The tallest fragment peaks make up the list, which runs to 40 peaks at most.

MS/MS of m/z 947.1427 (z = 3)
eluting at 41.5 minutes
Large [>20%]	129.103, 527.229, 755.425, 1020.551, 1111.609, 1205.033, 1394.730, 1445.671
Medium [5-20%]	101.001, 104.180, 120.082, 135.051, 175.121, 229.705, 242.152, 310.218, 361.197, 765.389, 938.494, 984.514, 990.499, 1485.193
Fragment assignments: y6 755.425, int. PWQD 527.229, b14 1445.671, y11 1394.730, y9 1111.609, b2 242.152, b9-H2O 765.389, y15-H2O²⁺ 938.494, y1 175.121, y2 361.197
Shortlist: {"LQPASGGTAYLEEQPWQDIPSPIWR": "90%"}
Calculated mass: 2838.3977 Da; Share of listed intensity explained: 57%; Bonds covered: 6 of 24; From protein: ABC transporter (DEACI_1573, A0A8S0W3F8); Residues: 50-74; Measured neutral mass: 2838.406 Da

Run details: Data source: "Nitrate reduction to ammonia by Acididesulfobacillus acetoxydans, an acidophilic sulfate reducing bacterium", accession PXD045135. Species sampled: Acididesulfobacillus acetoxydans. The sample: strain: DSM 29876; material: cells; medium: anoxic basal medium with glycerol and yeast extract; time: mid-exponential phase; treatment: nitrate as electron acceptor (20 mM nitrate). Protein cleavage by trypsin. Acquisition details: instrument Orbitrap Exploris 480, fragmentation HCD.